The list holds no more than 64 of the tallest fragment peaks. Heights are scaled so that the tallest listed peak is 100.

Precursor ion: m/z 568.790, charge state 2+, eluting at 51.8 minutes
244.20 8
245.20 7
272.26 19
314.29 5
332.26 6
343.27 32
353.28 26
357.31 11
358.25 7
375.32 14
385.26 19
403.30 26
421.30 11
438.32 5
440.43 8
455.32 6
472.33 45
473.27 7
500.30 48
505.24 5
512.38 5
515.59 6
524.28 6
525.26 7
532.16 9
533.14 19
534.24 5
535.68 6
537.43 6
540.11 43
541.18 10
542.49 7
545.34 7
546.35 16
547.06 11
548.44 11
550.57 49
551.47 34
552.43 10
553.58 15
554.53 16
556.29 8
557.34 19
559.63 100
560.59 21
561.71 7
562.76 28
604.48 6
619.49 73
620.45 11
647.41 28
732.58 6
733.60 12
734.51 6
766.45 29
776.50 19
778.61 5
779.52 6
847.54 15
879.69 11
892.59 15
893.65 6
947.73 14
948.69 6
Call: EQLFFEAPR
Estimated probability: 0.99
Chemical formula: C53H77N13O15
Calculated mass: 1135.5662 Da
Matched intensity: 44%
Bond coverage: 5 of 8
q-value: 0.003
Residues whose order the peaks leave open: E1-Q2, E6-A7, P8-R9
Labelled peaks:
272.26: y2
472.33: y4
619.49: y5
766.45: y6
440.43: y7(2+)
455.32: y4-NH3
353.28: b3-H2O
500.30: b4-H2O
647.41: b5-H2O
776.50: b6-H2O
847.54: b7-H2O
343.27: y3 or a3
559.63: parent-H2O(2+)
473.27: y4+i
620.45: y5+i

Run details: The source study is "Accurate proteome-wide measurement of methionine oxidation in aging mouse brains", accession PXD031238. The biological source of the sample is Mus musculus. Sample details: strain: C57BL/6; material: brain cortex. Cleavage enzyme: trypsin. Recorded with CID fragmentation (instrument: Orbitrap Fusion Lumos). Fragments were measured at unit resolution, so match them within 0.5 m/z.